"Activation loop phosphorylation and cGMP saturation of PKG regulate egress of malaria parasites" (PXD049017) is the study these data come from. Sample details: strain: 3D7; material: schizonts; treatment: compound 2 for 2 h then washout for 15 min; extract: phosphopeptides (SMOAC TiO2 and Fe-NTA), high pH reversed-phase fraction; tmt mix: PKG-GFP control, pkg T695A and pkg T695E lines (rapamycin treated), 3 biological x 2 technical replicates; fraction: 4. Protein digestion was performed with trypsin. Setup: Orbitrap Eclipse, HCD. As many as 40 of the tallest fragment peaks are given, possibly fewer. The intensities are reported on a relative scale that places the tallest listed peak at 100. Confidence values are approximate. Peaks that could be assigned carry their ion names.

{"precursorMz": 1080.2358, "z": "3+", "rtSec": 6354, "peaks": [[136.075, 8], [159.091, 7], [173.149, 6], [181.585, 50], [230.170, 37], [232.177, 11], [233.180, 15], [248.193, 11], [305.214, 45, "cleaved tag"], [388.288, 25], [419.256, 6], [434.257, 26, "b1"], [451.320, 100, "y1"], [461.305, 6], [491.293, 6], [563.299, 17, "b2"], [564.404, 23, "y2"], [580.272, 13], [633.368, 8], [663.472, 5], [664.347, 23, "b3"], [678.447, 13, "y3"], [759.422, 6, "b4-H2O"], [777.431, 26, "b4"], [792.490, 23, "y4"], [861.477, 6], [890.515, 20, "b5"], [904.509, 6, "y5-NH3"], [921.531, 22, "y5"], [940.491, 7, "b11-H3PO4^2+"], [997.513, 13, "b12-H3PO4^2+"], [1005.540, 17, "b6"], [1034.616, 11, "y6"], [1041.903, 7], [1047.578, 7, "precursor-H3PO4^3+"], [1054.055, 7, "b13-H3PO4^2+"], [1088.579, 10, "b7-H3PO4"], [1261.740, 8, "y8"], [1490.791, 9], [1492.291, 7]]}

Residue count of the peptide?
A total of 19 residues.

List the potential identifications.
(+304.21)-EETLIDT(+79.97)K(+304.21)EDDNLIENNIK(+304.21) (confident, 99%)

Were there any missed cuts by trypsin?
Cleavage did not occur after K8; the total is 1.

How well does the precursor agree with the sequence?
Error in ppm: +0.5 (calculated m/z 1080.2352).